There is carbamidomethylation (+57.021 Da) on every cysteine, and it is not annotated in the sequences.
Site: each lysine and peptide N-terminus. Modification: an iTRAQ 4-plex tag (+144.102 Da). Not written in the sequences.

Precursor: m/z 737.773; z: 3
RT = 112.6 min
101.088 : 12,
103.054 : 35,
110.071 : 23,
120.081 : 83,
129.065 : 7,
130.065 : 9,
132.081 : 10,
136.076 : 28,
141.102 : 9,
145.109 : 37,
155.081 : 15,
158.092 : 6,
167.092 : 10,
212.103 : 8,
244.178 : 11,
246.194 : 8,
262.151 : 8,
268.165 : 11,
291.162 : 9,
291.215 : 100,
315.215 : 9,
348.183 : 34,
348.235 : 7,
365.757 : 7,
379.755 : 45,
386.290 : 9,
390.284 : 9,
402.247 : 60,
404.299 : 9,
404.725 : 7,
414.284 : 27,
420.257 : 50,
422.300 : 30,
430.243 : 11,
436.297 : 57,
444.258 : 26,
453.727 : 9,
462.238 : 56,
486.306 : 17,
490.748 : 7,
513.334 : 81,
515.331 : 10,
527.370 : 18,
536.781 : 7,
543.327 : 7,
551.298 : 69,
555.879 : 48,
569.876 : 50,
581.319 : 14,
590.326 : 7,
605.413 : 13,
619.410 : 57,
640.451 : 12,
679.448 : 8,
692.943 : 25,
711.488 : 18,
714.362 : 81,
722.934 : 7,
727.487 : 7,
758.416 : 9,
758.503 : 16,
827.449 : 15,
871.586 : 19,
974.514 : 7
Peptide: VLEKLPGLVFLYMEK (prob. 0.99)
Modifications: only the fixed ones
Chemical formula: C98[13C]9H175N20[15N]3O24S
Share of listed intensity explained: 62%
Bond coverage: 12 of 14
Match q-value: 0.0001
Source protein: Prolargin (PRELP, P51888)
Location: 145-159
Measured neutral mass: 2210.297 Da
Labelled peaks:
120.081 F immonium
136.076 Y immonium
145.109 intact tag
155.081 int. PG
244.178 b1
268.165 int. LPG
291.215 y1
379.755 b4 2+
386.290 int. KL
402.247 y2-H2O
420.257 y2
436.297 b5 2+
486.306 b3
513.334 b7 2+
515.331 int. LEK
551.298 y3
569.876 b8 2+
619.410 b9 2+
692.943 b10 2+
714.362 y4
758.503 b4
827.449 y5
871.586 b5
974.514 y6

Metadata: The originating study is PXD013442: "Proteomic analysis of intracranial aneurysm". Material from Homo sapiens was analysed. Sample details: material: brain vessel tissue; groups in itraq mix: control and three intracranial aneurysm subgroups (pooled). enzyme=trypsin. Peptides were fragmented with HCD and the spectra were recorded on LTQ Orbitrap.